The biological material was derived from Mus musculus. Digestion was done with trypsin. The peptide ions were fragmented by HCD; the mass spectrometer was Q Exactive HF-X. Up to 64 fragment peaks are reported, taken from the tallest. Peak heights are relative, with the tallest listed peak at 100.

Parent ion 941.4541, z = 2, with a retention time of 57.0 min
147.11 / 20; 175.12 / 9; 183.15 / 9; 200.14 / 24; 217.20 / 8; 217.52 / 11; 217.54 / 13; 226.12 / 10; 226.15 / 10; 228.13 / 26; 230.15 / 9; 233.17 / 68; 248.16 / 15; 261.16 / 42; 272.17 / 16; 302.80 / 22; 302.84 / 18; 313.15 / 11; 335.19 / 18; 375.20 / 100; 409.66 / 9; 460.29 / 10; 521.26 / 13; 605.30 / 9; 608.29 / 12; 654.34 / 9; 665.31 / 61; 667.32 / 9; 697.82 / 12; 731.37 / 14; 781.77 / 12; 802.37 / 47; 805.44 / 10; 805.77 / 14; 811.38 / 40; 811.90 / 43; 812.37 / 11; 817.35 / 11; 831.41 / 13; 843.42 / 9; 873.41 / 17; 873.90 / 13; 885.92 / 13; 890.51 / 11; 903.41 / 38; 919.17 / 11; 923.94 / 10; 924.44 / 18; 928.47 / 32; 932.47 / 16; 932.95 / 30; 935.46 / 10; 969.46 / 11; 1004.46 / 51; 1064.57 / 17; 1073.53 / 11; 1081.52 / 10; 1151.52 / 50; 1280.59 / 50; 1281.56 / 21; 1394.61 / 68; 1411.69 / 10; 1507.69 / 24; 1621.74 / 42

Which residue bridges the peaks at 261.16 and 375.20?
The residue matching the gap of 114.04 is asparagine (N), residue mass 114.04.

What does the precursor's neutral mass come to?
The value is 1880.894 Da, the product of (m/z − 1.00728) and 2.

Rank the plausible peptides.
- FINLNEFTTHGSGESTK 99%

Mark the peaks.
y1	147.11
y2	248.16
y3	335.19
y5	521.26
y6	608.29
y7	665.31
y8	802.37
y9	903.41
y10	1004.46
y11	1151.52
y12	1280.59
y13	1394.61
y13++	697.82
y14	1507.69
y15	1621.74
y15++	811.38
b2	261.16
b3	375.20
b6	731.37
y2-H2O	230.15
a2	233.17
prec-NH3++	932.95
int(IN-CO)	200.14
int(IN)	228.13

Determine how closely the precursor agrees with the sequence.
The error is +1.7 ppm, given a calculated m/z of 941.4525.

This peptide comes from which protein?
Mediator of RNA polymerase II transcription subunit 24 (Med24, Q99K74), residues 466 to 482.